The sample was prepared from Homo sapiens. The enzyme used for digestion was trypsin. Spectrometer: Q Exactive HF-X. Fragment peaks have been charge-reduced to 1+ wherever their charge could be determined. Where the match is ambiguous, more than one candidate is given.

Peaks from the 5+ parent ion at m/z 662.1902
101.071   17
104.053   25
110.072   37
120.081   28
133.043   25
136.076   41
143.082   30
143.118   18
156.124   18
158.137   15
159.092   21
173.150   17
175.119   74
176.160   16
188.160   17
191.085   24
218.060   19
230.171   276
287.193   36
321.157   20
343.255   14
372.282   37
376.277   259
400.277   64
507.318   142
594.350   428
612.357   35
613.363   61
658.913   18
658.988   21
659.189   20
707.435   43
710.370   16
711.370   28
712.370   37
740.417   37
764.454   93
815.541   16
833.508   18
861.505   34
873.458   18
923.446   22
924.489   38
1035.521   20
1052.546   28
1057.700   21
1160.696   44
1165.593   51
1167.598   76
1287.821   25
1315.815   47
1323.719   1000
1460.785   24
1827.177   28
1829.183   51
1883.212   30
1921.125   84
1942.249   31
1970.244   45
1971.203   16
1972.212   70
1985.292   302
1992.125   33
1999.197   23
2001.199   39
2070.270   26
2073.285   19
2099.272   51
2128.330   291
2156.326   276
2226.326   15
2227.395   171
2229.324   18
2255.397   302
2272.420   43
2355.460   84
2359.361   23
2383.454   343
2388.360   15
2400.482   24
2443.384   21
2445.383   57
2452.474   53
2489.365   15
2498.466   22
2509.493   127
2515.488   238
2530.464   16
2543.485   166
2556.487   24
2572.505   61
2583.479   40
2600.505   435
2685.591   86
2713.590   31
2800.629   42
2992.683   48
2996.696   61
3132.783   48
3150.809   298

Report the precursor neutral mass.
It comes to 3305.915 Da, via (m/z − 1.00728) × 5.

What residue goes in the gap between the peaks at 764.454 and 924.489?
The gap is 160.035, which matches cysteine (C) with carbamidomethylation, residue mass 160.031.

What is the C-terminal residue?
Lysine, i.e. K.

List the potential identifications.
* [TMT6plex]-GK[TMT6plex]GC[Carbamidomethyl]PK[TMT6plex]PIK[TMT6plex]SWVQC[Carbamidomethyl]GISMK[TMT6plex]: very high, 99%

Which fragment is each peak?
{"Q immonium": 101.071, "M immonium": 104.053, "C(cam) immonium": 133.043, "W immonium": 159.092, "int(GC[Carbamidomethyl])": 218.060, "whole tag": 230.171, "b1": 287.193, "y1": 376.277, "y2": 507.318, "y3": 594.350, "y4": 707.435, "y5": 764.454, "a4": 833.508, "b4": 861.505, "y6": 924.489, "y7-NH3": 1035.521, "y7": 1052.546, "a6": 1287.821, "b6": 1315.815, "b9": 1883.212, "a10": 1942.249, "b10": 1970.244, "y13": 1992.125, "a11": 2128.330, "b11": 2156.326, "a12": 2227.395, "b12": 2255.397, "a13": 2355.460, "b13": 2383.454, "a14": 2515.488, "b14": 2543.485, "a15": 2572.505, "b15-NH3": 2583.479, "b15": 2600.505, "a16": 2685.591, "b16": 2713.590, "b17": 2800.629}

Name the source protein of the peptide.
Probable ATP-dependent RNA helicase DDX46 (DDX46, Q7L014), residues 364 to 382.